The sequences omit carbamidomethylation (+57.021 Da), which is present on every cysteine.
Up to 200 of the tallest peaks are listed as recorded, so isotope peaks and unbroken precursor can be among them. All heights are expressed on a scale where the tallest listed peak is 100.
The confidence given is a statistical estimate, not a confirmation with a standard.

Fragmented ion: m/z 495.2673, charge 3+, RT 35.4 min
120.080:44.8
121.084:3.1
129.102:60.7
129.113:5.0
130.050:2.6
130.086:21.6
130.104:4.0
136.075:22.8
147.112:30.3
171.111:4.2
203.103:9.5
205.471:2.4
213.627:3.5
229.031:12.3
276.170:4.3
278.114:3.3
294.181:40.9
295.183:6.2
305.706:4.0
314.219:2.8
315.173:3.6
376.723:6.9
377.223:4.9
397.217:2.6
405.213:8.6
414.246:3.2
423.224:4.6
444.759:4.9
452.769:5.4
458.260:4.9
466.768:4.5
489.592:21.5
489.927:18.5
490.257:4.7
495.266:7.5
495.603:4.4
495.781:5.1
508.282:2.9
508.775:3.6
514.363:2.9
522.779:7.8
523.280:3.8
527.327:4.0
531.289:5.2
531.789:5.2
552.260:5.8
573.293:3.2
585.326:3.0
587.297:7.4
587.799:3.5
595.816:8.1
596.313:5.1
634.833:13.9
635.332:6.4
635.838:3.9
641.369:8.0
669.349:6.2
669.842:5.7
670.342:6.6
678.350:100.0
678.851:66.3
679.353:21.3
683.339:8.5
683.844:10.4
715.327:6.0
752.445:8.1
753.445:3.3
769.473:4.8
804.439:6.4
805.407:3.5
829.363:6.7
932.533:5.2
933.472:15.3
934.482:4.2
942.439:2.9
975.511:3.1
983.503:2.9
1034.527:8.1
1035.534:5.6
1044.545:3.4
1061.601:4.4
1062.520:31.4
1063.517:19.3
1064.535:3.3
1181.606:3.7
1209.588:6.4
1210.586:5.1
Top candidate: KSARVINYEEFK (0.99)
PTMs: none; Molecular formula: C67H106N18O20; Share of listed intensity explained: 74%; Bond coverage: 9 of 11; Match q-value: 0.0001; Protein match: Tubulin polymerization-promoting protein family member 3 (TPPP3, Q9BW30); Taxon: Homo sapiens; Measured neutral mass: 1482.780 Da; Order not fixed by the main ion series: A3-V5
Assigned peaks: 120.080 [F immonium] | 121.084 [F immonium iso1] | 129.102 [y1-H2O] | 129.113 [R immonium] | 130.086 [y1-NH3] | 136.075 [Y immonium] | 147.112 [y1] | 213.627 [b4-NH3++] | 276.170 [y2-H2O] | 278.114 [int NY] | 294.181 [y2] | 295.183 [y2 iso1] | 376.723 [b7-NH3++] | 377.223 [b7-NH3++ iso1] | 405.213 [y3-H2O] | 414.246 [int SARV] | 423.224 [y3] | 458.260 [b8-NH3++] | 466.768 [b8++] | 489.592 [precursor-NH3+++] | 489.927 [precursor-NH3+++ iso1] | 490.257 [precursor-NH3+++ iso2] | 495.266 [precursor+++] | 495.603 [precursor+++ iso1] | 522.779 [b9-NH3++] | 523.280 [b9-NH3++ iso1] | 531.289 [b9++] | 531.789 [b9++ iso1] | 552.260 [y4] | 587.297 [b10-NH3++] | 587.799 [b10-NH3++ iso1] | 595.816 [b10++] | 596.313 [b10++ iso1] | 634.833 [y10++] | 635.332 [y10++ iso1] | 635.838 [y10++ iso2] | 669.349 [b11++] | 669.842 [y11-NH3++] | 670.342 [y11-NH3++ iso1] | 678.350 [y11++] | 678.851 [y11++ iso1] | 679.353 [y11++ iso2] | 715.327 [y5] | 752.445 [b7-NH3] | 753.445 [b7-NH3 iso1] | 769.473 [b7] | 829.363 [y6] | 932.533 [b8] | 942.439 [y7] | 1044.545 [b9-NH3]

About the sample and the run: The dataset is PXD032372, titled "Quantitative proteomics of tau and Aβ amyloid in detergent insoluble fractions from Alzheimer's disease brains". The sample is from Homo sapiens. Proteolysis was carried out with Lys-N. Peptides were fragmented with HCD and the spectra were recorded on Orbitrap Eclipse.